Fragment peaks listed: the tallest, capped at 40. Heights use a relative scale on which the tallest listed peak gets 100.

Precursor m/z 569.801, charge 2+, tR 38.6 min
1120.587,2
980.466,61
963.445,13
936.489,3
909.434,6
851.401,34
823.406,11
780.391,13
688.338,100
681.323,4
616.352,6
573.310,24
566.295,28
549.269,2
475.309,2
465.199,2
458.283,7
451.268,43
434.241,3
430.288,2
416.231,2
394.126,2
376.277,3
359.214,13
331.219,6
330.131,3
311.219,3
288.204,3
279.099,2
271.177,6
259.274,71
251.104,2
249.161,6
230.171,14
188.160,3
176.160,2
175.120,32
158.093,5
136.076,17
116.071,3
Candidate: (tmt)-EVDDYIR
Conf.: firm, 99%
Other candidates: none
Elemental formula: C47[13C]4H80N11[15N]O17
Monoisotopic mass: 1137.5869 Da
Matched intensity: 67%
Cleavages seen: 6 of 6
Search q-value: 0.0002
Source protein: Ribonuclease Y (rny, O31774)
Taxon: Bacillus subtilis
Neutral mass: 1137.587 Da
Fragment ions:
| m/z | ion |
|---|---|
| 136.076 | imm Y |
| 158.093 | y1-NH3 |
| 175.120 | y1 |
| 230.171 | cleaved tag |
| 251.104 | int DY-CO |
| 271.177 | y2-NH3 |
| 279.099 | int DY |
| 288.204 | y2 |
| 330.131 | int VDD |
| 331.219 | a1 |
| 359.214 | b1 |
| 394.126 | int DDY |
| 430.288 | a2 |
| 434.241 | y3-NH3 |
| 451.268 | y3 |
| 458.283 | b2 |
| 549.269 | y4-NH3 |
| 566.295 | y4 |
| 573.310 | b3 |
| 681.323 | y5 |
| 688.338 | b4 |
| 780.391 | y6 |
| 823.406 | a5 |
| 851.401 | b5 |

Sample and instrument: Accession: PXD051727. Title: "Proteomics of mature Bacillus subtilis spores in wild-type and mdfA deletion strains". Derived from Bacillus subtilis PY79. Sample details: strain: PY79; material: mature spores; extract: high pH reversed-phase peptide fraction; fraction: 1. Proteins were subjected to digestion with trypsin. Recorded on Orbitrap Fusion.